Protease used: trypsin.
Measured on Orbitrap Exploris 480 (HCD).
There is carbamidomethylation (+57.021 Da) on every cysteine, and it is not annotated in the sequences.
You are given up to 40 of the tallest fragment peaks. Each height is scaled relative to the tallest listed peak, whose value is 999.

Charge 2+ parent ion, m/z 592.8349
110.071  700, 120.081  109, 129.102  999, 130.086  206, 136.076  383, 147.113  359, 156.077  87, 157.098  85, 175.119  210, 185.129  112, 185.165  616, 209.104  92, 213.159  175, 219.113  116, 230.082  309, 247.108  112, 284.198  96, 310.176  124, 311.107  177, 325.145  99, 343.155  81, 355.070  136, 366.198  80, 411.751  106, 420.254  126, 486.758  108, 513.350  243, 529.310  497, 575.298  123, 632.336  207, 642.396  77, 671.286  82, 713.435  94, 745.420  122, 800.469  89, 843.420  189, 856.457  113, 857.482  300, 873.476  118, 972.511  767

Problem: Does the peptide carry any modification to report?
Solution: Nope.

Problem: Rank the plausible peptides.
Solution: LVDGSAEPIRK, 99%

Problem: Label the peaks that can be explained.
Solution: y1 (147.113), y4 (513.350), y5 (642.396), y6 (713.435), y7 (800.469), y8 (857.482), y9 (972.511), y9 2+ (486.758), b2 (213.159), y1-H2O (129.102), y1-NH3 (130.086), b3-H2O (310.176), a2 (185.165)

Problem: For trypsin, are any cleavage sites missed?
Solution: 1 skipped, after R10.

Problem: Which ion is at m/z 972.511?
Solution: The annotation at m/z 972.511 is y9, which stands for the last 9 residues (DGSAEPIRK), charge 1+.

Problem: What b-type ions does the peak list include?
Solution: b2.

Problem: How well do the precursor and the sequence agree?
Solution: m/z (calc) = 592.8353; error = -0.7 ppm.